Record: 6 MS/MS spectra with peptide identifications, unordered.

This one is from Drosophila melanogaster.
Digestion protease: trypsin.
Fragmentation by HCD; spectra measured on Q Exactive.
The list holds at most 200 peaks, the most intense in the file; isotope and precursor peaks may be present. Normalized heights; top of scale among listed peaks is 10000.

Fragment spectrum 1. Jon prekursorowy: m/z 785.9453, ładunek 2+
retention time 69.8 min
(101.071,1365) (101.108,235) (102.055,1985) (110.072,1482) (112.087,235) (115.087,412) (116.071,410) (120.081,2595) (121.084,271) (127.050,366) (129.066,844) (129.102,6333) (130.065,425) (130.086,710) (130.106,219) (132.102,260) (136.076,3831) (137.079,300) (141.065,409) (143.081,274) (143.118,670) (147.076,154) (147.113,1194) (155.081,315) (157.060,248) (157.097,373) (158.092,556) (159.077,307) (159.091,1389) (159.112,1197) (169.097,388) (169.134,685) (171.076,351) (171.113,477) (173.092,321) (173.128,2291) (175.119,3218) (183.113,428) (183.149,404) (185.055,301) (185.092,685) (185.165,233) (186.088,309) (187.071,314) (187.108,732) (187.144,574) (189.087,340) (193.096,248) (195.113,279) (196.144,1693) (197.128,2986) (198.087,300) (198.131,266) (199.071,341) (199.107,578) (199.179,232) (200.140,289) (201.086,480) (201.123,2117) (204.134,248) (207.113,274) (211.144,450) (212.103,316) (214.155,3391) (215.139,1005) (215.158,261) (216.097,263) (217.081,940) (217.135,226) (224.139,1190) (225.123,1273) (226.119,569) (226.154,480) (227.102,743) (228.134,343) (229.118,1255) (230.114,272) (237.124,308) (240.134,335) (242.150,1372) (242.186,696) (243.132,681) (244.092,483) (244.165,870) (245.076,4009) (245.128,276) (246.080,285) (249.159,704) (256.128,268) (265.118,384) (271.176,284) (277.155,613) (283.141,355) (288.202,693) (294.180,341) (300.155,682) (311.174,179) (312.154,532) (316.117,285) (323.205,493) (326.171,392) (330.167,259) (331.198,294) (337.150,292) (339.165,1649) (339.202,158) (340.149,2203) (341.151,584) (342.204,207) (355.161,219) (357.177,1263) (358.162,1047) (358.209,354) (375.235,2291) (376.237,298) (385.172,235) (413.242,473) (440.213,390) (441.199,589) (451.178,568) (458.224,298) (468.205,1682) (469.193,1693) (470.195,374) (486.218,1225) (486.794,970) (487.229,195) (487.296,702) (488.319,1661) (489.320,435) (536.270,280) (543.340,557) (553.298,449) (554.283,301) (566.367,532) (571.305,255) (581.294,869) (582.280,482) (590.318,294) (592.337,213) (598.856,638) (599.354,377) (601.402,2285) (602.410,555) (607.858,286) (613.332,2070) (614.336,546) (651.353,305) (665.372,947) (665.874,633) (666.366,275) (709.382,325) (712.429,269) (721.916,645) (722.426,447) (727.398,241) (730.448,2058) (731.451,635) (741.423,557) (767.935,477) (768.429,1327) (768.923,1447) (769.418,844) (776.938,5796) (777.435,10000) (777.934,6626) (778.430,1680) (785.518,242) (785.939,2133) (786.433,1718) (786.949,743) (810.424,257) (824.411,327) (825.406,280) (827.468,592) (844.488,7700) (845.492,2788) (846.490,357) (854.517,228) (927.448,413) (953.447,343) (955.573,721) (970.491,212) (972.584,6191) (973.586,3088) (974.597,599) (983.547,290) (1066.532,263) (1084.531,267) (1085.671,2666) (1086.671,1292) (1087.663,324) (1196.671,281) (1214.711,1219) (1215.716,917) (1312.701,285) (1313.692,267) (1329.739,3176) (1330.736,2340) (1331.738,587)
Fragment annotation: 777.435 (prec-NH3²⁺), 844.488 (y7), 777.934 (prec-NH3²⁺+i), 972.584 (y8), 776.938 (prec-H2O²⁺), 245.076 (int. DE), 214.155 (a2), 175.119 (y1), 1329.739 (y11), 973.586 (y8+i), 845.492 (y7+i), 1085.671 (y9), 1330.736 (y11+i), 173.128 (int. LS-CO), 375.235 (y3), 601.402 (y5), 340.149 (b3-NH3), 785.939 (prec²⁺), 201.123 (int. LS), 730.448 (y6), 102.055 (imm E), 469.193 (b4-NH3), 468.205 (b4-H2O), 778.430 (prec-NH3²⁺+2i), 488.319 (y4), 339.165 (b3-H2O), 242.150 (b2), 101.071 (a1), 1086.671 (y9+i), 225.123 (b2-NH3), 357.177 (b3), 229.118 (int. LD), 486.218 (b4), 1214.711 (y10), 224.139 (b2-H2O), 358.162 (int. LDE), 215.139 (int. EL-CO), 486.794 (y8²⁺), 665.372 (y11²⁺), 217.081 (int. DE-CO), 1215.716 (y10+i), 581.294 (b5-H2O), 487.296 (y8²⁺+i), 242.186 (int. LK), 288.202 (y2), 243.132 (int. EL), 721.916 (y12²⁺), 598.856 (y10-H2O²⁺), 731.451 (y6+i), 665.874 (y11²⁺+i), 974.597 (y8+2i), 827.468 (y7-NH3), 1331.738 (y11+2i), 341.151 (b3-NH3+i), 543.340 (y9²⁺), 158.092 (y1-NH3), 602.410 (y5+i), 244.092 (int. NE), 582.280 (b5-NH3), 489.320 (y4+i), 183.113 (int. LS-H2O), 599.354 (y10-H2O²⁺+i), 470.195 (b4-NH3+i), 846.490 (y7+2i), 358.209 (y3-NH3), 824.411 (b7-NH3), 709.382 (b6-H2O), 458.224 (a4), 376.237 (y3+i), 590.318 (b10-NH3²⁺), 607.858 (y10²⁺), 246.080 (int. DE+i), 1312.701 (y11-NH3), 271.176 (y2-NH3), 712.429 (y6-H2O), 216.097 (int. NE-CO), 1066.532 (b9-NH3), 215.158 (a2+i), 727.398 (b6), 101.108 (imm K), 112.087 (imm R-NH3), 970.491 (b8)
Best candidate: QLDELKNELLSLR, confident
Error: +2.2 ppm
Explained intensity: 63%
Precursor neutral mass: 1569.876 Da
Residues the ladder does not order: none

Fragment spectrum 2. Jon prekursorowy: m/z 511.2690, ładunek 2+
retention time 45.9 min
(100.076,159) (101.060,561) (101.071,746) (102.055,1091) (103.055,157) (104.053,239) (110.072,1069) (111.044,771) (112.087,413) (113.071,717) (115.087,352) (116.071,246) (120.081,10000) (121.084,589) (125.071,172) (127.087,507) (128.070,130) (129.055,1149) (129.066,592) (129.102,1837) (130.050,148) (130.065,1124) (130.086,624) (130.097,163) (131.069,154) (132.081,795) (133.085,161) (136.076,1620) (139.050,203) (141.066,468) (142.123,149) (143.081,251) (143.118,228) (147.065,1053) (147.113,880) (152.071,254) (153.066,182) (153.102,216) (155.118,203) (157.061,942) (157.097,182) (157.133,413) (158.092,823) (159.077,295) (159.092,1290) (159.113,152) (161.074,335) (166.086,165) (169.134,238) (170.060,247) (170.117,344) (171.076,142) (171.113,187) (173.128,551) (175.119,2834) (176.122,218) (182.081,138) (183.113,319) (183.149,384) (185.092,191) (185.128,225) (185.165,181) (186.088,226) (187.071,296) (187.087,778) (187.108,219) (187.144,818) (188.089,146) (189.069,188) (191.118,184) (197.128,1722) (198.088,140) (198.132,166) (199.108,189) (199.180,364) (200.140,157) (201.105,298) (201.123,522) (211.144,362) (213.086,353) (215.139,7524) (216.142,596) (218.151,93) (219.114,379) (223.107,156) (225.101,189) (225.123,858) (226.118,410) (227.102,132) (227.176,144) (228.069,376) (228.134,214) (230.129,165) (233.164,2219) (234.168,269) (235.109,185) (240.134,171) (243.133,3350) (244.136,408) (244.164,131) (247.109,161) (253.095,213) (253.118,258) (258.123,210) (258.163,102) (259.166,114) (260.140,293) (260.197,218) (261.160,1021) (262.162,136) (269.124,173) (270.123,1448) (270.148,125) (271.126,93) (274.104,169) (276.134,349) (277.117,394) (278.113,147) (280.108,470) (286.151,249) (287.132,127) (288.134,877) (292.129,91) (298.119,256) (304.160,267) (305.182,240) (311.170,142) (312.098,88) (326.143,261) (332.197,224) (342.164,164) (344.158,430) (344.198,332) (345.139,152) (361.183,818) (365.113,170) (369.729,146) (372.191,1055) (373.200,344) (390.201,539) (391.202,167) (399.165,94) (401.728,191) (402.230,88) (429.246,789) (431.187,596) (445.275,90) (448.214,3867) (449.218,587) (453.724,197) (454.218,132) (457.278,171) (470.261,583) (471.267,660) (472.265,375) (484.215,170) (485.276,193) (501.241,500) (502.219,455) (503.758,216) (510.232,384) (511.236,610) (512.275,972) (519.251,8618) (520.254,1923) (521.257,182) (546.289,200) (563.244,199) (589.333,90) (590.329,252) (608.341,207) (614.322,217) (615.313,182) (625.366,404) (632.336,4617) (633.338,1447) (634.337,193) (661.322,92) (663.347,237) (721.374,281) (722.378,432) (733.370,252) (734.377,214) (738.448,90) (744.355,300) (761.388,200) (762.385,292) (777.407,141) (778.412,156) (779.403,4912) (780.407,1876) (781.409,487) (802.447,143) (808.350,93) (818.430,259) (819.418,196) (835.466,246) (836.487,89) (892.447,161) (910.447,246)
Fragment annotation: 120.081 (imm F), 519.251 (y5), 215.139 (a2), 779.403 (y7), 632.336 (y6), 448.214 (y4), 243.133 (b2), 175.119 (y1), 233.164 (int. LF-CO), 520.254 (y5+i), 780.407 (y7+i), 633.338 (y6+i), 102.055 (a1), 372.191 (b3-H2O), 261.160 (int. LF), 225.123 (b2-H2O), 158.092 (y1-NH3), 361.183 (y3), 431.187 (y4-NH3), 216.142 (a2+i), 121.084 (imm F+i), 449.218 (y4+i), 390.201 (b3), 501.241 (y5-H2O), 781.409 (y7+2i), 141.066 (int. AS-H2O), 502.219 (y5-NH3), 344.158 (y3-NH3), 157.133 (int. LA-CO), 112.087 (imm R-NH3), 244.136 (b2+i), 187.071 (int. GE), 159.077 (int. AS), 234.168 (int. LF-CO+i), 304.160 (y2), 286.151 (y2-H2O), 185.128 (int. LA), 332.197 (int. FLA), 176.122 (y1+i), 614.322 (y6-H2O), 761.388 (y7-H2O), 634.337 (y6+2i), 485.276 (b4-H2O), 615.313 (y6-NH3), 521.257 (y5+2i), 274.104 (int. SGE), 391.202 (b3+i), 345.139 (int. ASGE), 262.162 (int. LF+i), 287.132 (y2-NH3)
Best candidate: ELFLASGER, confident
Error: -0.6 ppm
Explained intensity: 57%
Precursor neutral mass: 1020.523 Da
Residues the ladder does not order: E1-L2

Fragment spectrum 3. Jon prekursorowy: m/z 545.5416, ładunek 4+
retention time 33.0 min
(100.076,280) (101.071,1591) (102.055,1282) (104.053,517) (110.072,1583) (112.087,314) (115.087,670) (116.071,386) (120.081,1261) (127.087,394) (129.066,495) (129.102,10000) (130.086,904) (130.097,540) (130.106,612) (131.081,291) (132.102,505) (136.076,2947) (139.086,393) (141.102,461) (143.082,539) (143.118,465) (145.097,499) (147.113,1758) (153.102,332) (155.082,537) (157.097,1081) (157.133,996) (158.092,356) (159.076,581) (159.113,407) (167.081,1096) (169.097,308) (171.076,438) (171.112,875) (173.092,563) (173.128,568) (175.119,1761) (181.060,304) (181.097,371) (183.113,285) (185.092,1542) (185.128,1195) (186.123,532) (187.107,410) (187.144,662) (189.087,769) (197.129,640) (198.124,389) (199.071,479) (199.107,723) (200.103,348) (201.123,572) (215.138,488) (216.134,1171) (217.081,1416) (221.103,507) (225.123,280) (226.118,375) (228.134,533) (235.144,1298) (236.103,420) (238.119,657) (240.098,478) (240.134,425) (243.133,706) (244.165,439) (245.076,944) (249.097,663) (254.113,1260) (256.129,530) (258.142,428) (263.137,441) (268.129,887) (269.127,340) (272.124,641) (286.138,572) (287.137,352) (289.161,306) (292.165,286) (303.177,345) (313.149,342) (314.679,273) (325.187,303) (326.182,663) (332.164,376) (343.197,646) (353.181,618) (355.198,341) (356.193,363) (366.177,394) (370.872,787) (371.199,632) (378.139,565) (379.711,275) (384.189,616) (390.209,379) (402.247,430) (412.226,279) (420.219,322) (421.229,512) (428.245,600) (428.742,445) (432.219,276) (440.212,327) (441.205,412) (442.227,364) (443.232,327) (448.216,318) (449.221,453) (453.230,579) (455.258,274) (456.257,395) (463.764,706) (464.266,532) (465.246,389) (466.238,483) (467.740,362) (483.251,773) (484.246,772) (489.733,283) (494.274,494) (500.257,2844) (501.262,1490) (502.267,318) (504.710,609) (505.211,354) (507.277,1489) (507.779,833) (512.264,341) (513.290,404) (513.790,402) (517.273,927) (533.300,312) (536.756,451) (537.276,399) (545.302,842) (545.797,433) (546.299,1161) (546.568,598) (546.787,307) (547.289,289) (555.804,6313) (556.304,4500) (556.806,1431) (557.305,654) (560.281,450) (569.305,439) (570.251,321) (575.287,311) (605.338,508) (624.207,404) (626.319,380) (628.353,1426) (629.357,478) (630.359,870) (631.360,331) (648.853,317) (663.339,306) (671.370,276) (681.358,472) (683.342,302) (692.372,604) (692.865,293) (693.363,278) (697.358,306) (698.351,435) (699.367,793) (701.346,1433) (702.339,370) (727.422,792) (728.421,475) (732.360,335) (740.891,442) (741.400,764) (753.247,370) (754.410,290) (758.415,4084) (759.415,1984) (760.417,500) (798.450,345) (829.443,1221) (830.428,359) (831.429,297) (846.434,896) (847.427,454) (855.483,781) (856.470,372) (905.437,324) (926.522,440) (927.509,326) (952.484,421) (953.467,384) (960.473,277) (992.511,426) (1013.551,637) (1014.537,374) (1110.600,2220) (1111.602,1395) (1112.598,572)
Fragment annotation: 555.804 (y11²⁺), 556.304 (y11²⁺+i), 500.257 (y4), 1110.600 (y11), 175.119 (y1), 501.262 (y4+i), 507.277 (y10²⁺), 556.806 (y11²⁺+2i), 628.353 (y5), 1111.602 (y11+i), 254.113 (int. PSS-H2O), 216.134 (b2), 157.097 (b3²⁺), 268.129 (int. PST-H2O), 507.779 (y10²⁺+i), 699.367 (b7), 727.422 (y6), 370.872 (y11³⁺), 855.483 (y8), 483.251 (b5-H2O), 484.246 (b5-NH3), 199.107 (b2-NH3), 463.764 (y9²⁺), 238.119 (int. PSA-H2O), 557.305 (y11²⁺+3i), 272.124 (int. PSS), 1013.551 (y10), 384.189 (int. PSAGA), 692.372 (y14²⁺), 428.245 (y8²⁺), 286.138 (int. PST), 1112.598 (y11+2i), 228.134 (int. GAV), 464.266 (y9²⁺+i), 256.129 (int. PSA), 605.338 (y12²⁺), 629.357 (y5+i), 728.421 (y6+i), 681.358 (b7-H2O), 428.742 (y8²⁺+i), 740.891 (y15²⁺), 926.522 (y9), 952.484 (b10-H2O), 198.124 (b2-H2O), 953.467 (b10-NH3), 442.227 (b9²⁺), 158.092 (y1-NH3), 287.137 (int. SAGA), 200.103 (int. AGA), 798.450 (y7), 313.149 (int. PSAG), 355.198 (int. VPSA), 502.267 (y4+2i), 648.853 (y13²⁺), 112.087 (imm R-NH3), 575.287 (b12-NH3²⁺), 289.161 (y2), 671.370 (a7), 314.679 (y5²⁺)
Best candidate: SKPSTPTPSSVPSAGAVKPNNR, confident
Error: -0.9 ppm
Explained intensity: 36%
Precursor neutral mass: 2178.137 Da
Residues the ladder does not order: S1-K2, S4-T7, P19-N20

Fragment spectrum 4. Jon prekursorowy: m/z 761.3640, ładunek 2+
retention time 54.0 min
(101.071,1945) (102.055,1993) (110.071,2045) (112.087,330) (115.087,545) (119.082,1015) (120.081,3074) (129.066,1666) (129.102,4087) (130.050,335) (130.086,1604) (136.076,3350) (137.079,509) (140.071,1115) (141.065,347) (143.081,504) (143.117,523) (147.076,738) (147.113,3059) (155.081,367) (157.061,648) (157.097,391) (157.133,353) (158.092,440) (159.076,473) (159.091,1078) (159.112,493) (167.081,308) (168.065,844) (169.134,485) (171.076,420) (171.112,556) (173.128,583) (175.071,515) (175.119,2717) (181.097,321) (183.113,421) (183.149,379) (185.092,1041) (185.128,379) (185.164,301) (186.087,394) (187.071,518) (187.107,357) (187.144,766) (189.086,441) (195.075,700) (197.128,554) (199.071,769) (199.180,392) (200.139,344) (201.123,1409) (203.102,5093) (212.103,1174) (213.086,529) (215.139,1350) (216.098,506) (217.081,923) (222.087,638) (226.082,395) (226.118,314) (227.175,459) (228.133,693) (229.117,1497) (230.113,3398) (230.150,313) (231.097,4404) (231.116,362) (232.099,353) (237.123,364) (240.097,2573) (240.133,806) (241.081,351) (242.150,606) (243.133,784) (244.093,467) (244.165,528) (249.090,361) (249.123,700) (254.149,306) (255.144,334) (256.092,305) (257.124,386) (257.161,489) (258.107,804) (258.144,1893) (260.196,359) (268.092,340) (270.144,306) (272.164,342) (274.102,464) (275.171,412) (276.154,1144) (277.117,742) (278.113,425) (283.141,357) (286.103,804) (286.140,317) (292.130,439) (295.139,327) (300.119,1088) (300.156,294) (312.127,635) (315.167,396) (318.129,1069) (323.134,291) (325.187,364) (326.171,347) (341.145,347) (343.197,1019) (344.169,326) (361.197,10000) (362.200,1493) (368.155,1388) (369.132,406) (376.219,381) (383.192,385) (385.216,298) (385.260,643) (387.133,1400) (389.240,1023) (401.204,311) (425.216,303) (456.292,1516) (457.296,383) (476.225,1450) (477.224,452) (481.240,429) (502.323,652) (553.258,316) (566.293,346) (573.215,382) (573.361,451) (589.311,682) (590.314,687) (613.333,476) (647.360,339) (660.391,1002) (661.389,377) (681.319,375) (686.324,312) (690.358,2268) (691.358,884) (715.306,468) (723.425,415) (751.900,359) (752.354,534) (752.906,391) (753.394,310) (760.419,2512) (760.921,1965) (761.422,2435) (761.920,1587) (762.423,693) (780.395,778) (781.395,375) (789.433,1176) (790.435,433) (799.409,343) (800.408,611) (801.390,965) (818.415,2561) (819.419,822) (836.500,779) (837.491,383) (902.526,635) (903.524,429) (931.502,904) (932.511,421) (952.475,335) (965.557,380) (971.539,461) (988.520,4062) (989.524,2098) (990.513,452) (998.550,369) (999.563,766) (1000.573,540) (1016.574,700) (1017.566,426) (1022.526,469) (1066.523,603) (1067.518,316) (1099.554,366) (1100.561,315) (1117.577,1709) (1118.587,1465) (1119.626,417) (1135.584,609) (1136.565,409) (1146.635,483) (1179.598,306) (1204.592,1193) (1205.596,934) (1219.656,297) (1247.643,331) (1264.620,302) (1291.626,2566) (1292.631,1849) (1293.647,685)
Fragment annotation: 361.197 (y2), 203.102 (a2), 231.097 (b2), 988.520 (y8), 175.119 (y1), 1291.626 (y11), 818.415 (y6), 690.358 (y5), 989.524 (y8+i), 102.055 (imm E), 101.071 (imm Q), 1292.631 (y11+i), 362.200 (y2+i), 476.225 (y3), 1204.592 (y10), 300.119 (b3-H2O), 159.091 (imm W), 318.129 (b3), 343.197 (int. LQT), 801.390 (y6-NH3), 1205.596 (y10+i), 931.502 (y7), 691.358 (y5+i), 819.419 (y6+i), 589.311 (y4), 800.408 (y6-H2O), 752.354 (prec-H2O²⁺), 213.086 (b2-H2O), 274.102 (int. SEG), 477.224 (y3+i), 158.092 (y1-NH3), 932.511 (y7+i), 573.215 (b6-H2O), 1099.554 (y9-H2O), 325.187 (int. LQT-H2O), 232.099 (b2+i), 112.087 (imm R-NH3), 344.169 (y2-NH3), 1100.561 (y9-H2O+i), 256.092 (int. SEG-H2O), 300.156 (int. EGL)
Best candidate: TESSEGLQTIDWR, confident
Error: +1.8 ppm
Explained intensity: 35%
Precursor neutral mass: 1520.713 Da
Residues the ladder does not order: T1-E2, S4-E5

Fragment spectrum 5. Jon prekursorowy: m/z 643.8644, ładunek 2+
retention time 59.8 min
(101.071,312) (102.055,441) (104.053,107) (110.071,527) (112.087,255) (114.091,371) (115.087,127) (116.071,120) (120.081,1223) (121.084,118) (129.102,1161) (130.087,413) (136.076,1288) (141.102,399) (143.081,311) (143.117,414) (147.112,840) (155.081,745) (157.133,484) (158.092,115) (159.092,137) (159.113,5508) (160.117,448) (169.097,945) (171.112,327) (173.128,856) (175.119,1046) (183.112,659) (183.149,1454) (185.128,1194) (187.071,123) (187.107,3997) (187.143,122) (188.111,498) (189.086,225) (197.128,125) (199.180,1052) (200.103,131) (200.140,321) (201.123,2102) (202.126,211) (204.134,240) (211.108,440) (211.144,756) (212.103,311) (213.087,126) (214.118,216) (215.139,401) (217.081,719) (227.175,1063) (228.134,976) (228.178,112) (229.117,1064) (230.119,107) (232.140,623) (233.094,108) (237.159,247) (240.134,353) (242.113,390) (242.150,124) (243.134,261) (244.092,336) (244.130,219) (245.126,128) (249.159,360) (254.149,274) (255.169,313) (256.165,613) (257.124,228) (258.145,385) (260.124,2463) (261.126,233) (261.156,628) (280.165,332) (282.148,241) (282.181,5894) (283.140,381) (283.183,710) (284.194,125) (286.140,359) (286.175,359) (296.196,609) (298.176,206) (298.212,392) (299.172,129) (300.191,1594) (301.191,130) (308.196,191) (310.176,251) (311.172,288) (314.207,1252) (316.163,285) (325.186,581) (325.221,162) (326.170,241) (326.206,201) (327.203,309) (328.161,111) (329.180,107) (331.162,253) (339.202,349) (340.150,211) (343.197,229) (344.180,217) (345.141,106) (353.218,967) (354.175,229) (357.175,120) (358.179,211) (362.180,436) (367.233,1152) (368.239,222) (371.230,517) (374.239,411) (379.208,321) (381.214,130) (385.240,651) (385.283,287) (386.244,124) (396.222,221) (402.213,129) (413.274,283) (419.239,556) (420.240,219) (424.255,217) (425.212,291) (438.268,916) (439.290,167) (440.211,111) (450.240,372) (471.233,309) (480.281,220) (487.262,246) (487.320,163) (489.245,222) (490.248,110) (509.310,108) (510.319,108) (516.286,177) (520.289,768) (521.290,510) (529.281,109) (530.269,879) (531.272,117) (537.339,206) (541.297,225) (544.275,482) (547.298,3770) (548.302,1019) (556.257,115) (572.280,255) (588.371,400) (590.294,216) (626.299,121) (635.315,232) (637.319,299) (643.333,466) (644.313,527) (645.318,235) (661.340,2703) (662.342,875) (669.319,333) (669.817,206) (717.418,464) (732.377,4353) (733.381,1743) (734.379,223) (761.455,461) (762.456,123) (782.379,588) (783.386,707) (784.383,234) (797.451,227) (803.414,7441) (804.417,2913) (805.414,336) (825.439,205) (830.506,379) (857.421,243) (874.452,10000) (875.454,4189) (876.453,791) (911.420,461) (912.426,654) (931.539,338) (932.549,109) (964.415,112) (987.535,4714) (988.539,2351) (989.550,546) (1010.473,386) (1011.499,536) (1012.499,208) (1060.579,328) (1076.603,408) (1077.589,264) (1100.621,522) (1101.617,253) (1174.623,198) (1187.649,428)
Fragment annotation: 874.452 (y9), 803.414 (y8), 282.181 (b3-H2O), 159.113 (a2), 987.535 (y10), 732.377 (y7), 875.454 (y9+i), 187.107 (b2), 547.298 (y5), 804.417 (y8+i), 661.340 (y6), 988.539 (y10+i), 201.123 (int. SI), 733.381 (y7+i), 300.191 (b3), 314.207 (int. SIL), 120.081 (imm F), 185.128 (int. LA), 227.175 (int. IL), 199.180 (int. IL-CO), 175.119 (y1), 548.302 (y5+i), 169.097 (b2-H2O), 530.269 (y5-NH3), 662.342 (y6+i), 173.128 (int. SI-CO), 876.453 (y9+2i), 283.183 (b3-H2O+i), 183.112 (int. SI-H2O), 232.140 (y2), 256.165 (int. LAA), 296.196 (int. SIL-H2O), 989.550 (y10+2i), 1100.621 (y11), 188.111 (b2+i), 157.133 (int. LA-CO), 160.117 (a2+i), 362.180 (y3-NH3), 1187.649 (y12), 298.212 (int. ILA), 283.140 (int. ANP), 805.414 (y8+2i), 379.208 (y3), 143.081 (int. AA), 212.103 (int. NP), 327.203 (int. LAAA), 385.283 (a4), 316.163 (int. PAF), 413.274 (b4), 112.087 (imm R-NH3), 1101.617 (y11+i), 857.421 (y9-NH3), 354.175 (int. AANP), 257.124 (int. AAN), 734.379 (y7+2i), 214.118 (int. AAA), 202.126 (int. SI+i), 358.179 (y7-NH3²⁺), 537.339 (b6-H2O), 301.191 (b3+i), 402.213 (y8²⁺), 115.087 (int. AA-CO), 121.084 (imm F+i), 531.272 (y5-NH3+i), 158.092 (y1-NH3), 228.178 (int. IL+i), 328.161 (int. AAAN)
Best candidate: VSILAAANPAFGR, confident
Error: -0.0 ppm
Explained intensity: 64%
Precursor neutral mass: 1285.714 Da
Residues the ladder does not order: P9-A10

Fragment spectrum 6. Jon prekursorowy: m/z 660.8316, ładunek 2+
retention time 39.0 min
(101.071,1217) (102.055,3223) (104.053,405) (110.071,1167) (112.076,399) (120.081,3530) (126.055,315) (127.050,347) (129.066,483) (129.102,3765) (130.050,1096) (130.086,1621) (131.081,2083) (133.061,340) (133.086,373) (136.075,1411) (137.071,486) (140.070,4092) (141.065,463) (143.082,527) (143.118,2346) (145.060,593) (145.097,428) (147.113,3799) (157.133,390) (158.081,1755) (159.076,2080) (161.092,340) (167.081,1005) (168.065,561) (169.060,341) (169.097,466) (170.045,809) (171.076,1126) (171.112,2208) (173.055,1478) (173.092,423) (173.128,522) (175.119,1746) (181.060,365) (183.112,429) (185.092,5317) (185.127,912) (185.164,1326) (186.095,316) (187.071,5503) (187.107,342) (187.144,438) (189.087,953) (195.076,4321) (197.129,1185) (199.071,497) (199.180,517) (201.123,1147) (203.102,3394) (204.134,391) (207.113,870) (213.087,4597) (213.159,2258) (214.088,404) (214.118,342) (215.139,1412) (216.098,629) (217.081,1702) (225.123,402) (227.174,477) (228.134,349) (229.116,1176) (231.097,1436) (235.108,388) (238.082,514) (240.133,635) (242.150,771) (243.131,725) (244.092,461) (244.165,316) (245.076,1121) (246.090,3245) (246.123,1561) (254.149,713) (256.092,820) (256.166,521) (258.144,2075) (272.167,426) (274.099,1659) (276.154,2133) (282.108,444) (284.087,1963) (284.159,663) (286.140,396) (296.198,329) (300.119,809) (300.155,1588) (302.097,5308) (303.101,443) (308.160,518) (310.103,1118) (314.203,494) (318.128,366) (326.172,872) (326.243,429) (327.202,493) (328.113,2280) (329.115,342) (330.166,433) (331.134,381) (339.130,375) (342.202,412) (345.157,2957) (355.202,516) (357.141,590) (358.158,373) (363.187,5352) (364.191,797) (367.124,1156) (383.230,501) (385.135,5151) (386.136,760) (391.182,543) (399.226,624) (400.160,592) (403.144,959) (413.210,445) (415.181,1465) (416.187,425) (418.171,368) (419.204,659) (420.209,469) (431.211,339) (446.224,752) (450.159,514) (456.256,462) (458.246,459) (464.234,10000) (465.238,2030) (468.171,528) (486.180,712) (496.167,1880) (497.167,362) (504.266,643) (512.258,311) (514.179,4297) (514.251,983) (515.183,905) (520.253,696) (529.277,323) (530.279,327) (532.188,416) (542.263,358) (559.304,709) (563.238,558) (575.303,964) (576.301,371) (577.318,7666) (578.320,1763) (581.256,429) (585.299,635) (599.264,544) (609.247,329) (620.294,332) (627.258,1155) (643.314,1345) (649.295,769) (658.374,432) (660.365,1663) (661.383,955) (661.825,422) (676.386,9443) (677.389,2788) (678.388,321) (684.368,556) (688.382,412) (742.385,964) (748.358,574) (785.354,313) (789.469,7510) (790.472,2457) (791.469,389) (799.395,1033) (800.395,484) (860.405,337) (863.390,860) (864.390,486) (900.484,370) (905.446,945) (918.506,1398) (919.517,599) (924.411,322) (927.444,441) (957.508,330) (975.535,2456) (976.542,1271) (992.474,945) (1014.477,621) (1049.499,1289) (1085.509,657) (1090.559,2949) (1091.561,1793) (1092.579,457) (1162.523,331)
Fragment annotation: 464.234 (y4), 676.386 (y6), 577.318 (y5), 789.469 (y7), 187.071 (int. GE), 363.187 (y3), 302.097 (int. DGE), 385.135 (b4-H2O), 213.087 (b2-H2O), 514.179 (b5-H2O), 147.113 (y1), 129.102 (y1-H2O), 203.102 (a2), 102.055 (a1), 1090.559 (y10), 677.389 (y6+i), 790.472 (y7+i), 975.535 (y9), 328.113 (b3-H2O), 213.159 (int. IV), 276.154 (y2), 159.076 (int. GE-CO), 258.144 (y2-H2O), 465.238 (y4+i), 284.087 (int. DGE-H2O), 1091.561 (y10+i), 578.320 (y5+i), 217.081 (int. TD), 130.086 (y1-NH3), 300.155 (int. GEI), 173.055 (int. DG), 415.181 (int. DGEI), 231.097 (b2), 215.139 (int. IT), 918.506 (y8), 185.164 (int. IV-CO), 976.542 (y9+i), 197.129 (int. IT-H2O), 627.258 (b6-H2O), 171.076 (int. TS-H2O), 403.144 (b4), 189.087 (int. TS), 515.183 (b5-H2O+i), 364.191 (y3+i), 386.136 (b4-H2O+i), 446.224 (y4-H2O), 559.304 (y5-H2O), 399.226 (int. GEIV), 919.517 (y8+i), 145.060 (int. DG-CO), 199.071 (int. TD-H2O), 303.101 (int. DGE+i), 187.144 (int. IT-CO), 658.374 (y6-H2O), 326.243 (int. IVI), 416.187 (int. DGEI+i), 532.188 (b5), 342.202 (int. EIV), 214.088 (b2-H2O+i), 791.469 (y7+2i), 318.128 (a3), 329.115 (b3-H2O+i), 169.060 (int. GE-H2O), 161.092 (int. TS-CO), 431.211 (int. ITSE), 678.388 (y6+2i)
Best candidate: ETDGEIVITSEK, confident
Error: +2.3 ppm
Explained intensity: 56%
Precursor neutral mass: 1319.649 Da
Residues the ladder does not order: E1-T2